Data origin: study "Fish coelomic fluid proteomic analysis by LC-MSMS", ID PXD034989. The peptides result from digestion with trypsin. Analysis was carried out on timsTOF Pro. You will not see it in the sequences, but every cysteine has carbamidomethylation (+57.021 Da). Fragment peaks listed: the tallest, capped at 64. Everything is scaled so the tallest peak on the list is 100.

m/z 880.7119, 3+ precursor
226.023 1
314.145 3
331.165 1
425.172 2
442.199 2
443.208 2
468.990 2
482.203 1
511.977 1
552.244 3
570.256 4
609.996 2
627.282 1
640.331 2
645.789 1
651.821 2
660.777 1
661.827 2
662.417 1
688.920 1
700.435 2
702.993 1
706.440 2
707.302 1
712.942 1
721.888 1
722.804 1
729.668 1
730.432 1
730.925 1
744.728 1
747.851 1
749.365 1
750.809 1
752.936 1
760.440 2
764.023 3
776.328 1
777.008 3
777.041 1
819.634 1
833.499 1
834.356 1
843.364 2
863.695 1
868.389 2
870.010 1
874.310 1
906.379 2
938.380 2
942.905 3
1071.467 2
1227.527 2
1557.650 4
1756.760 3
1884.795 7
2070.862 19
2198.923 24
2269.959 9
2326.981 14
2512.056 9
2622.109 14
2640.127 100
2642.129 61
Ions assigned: b(4) at 314.145 | b(6)-NH3 at 425.172 | b(6) at 442.199 | b(8)-H2O at 552.244 | b(8) at 570.256 | b(9) at 627.282 | y(16)++ at 707.302 | y(19)-H2O++ at 834.356 | y(19)++ at 843.364 | y(10) at 906.379 | y(22)++ at 942.905 | b(16) at 1227.527 | y(18) at 1557.650 | y(20) at 1756.760 | y(22) at 1884.795 | y(24) at 2070.862 | y(26) at 2198.923 | y(27) at 2269.959 | y(28) at 2326.981 | y(30) at 2512.056 | precursor at 2640.127
Possible sequences:
1) GAGQGAGAGEGAAQGSGQGAGHGSGAGQGCGR: 90%
Modifications: only the fixed ones; Molecular formula: C99H158N42O42S; Calculated mass: 2639.1239 Da; Precursor error: -3.8 ppm; Intensity explained: 62%; Bonds covered: 12 of 31; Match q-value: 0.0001; Neutral mass: 2639.114 Da; Order not fixed by the main ion series: G1-A2, G3-Q4, G7-A8, G11-A12, G15-S16, G17-H22, G23-R32